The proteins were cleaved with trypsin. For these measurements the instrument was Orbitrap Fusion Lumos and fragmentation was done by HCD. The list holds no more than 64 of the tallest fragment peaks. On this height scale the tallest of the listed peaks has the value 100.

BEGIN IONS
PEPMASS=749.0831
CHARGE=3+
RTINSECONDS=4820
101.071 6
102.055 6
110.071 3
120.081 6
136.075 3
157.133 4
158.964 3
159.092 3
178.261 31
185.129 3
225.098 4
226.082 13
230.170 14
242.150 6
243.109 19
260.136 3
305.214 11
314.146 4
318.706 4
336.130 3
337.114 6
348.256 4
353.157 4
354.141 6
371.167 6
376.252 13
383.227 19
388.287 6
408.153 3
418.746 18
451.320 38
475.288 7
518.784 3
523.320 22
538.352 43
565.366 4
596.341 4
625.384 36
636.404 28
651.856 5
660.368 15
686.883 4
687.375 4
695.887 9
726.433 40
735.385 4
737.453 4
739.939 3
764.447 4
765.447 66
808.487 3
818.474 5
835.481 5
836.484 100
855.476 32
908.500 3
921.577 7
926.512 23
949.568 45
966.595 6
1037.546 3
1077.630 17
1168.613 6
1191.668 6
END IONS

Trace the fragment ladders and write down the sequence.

The 3+ precursor ion, m/z 749.0831, has neutral mass 2244.227 Da.

y series, read from the C-terminus, starting from water plus a proton (19.018):
y1 451.320: +432.302 = K(+304.21)
y2 538.352: +87.032 = S
y3 625.384: +87.032 = S
y4 726.433: +101.049 = T
y5 855.476: +129.043 = E
y6 926.512: +71.036 = A
y8 1168.613: +242.101 = a gap (could be N + Q, in either order)
Remaining mass between the last y ion and MH+: 1076.62 = an unassigned stretch

b series, N-terminal end first, starting from the mass of a proton (1.007):
b1 376.252: +375.245 = A with the terminal +304.21
b2 523.320: +147.068 = F
b3 636.404: +113.084 = L/I
b4 765.447: +129.043 = E
b5 836.484: +71.037 = A
b6 949.568: +113.084 = L/I
b7 1077.630: +128.062 = Q
b8 1191.668: +114.038 = N

From b 1191.668, y 926.512 and the neutral mass: 128.06 = Q

For the matched peptide, (tmtpro)-AFLEALQNQAETSSK(tmtpro), the calculated mass is 2244.225 Da. These steps cannot tell L from I.

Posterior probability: 99%
Identified fragments: Imm-Q (101.071), Imm-E (102.055), Imm-F (120.081), int. AL-CO (157.133), int. AL (185.129), int. LQ (242.150), int. QN (243.109), whole tag (305.214), int. NQA (314.146), a(1) (348.256), int. QNQ (371.167), b(1) (376.252), y(1) (451.320), y(7)-H2O++ (518.784), b(2) (523.320), y(2) (538.352), y(3) (625.384), b(3) (636.404), y(4) (726.433), a(4) (737.453), b(4) (765.447), a(5) (808.487), b(5)-H2O (818.474), b(5) (836.484), y(5) (855.476), y(6)-H2O (908.500), a(6) (921.577), y(6) (926.512), b(6) (949.568), y(7)-NH3 (1037.546), b(7) (1077.630), y(8) (1168.613), b(8) (1191.668)